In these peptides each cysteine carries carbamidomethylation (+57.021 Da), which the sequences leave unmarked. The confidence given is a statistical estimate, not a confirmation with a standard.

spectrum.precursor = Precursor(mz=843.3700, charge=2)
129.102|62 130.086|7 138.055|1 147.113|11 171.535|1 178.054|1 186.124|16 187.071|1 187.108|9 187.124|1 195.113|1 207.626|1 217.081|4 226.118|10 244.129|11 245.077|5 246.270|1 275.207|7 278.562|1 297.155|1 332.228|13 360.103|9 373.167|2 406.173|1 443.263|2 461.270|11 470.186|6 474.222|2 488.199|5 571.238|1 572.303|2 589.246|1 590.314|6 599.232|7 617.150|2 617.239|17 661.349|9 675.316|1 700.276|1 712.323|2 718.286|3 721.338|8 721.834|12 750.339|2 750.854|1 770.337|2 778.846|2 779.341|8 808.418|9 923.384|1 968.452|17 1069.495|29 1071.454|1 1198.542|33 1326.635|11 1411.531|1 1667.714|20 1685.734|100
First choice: no confident match
Neutral mass: 1684.725 Da

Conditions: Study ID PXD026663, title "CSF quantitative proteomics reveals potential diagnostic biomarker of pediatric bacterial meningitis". Source organism: Homo sapiens. Sample details: material: cerebrospinal fluid. The digestion used trypsin. The experiment used Q Exactive as its mass spectrometer. The software merged each recognised isotope cluster into one peak at charge 1.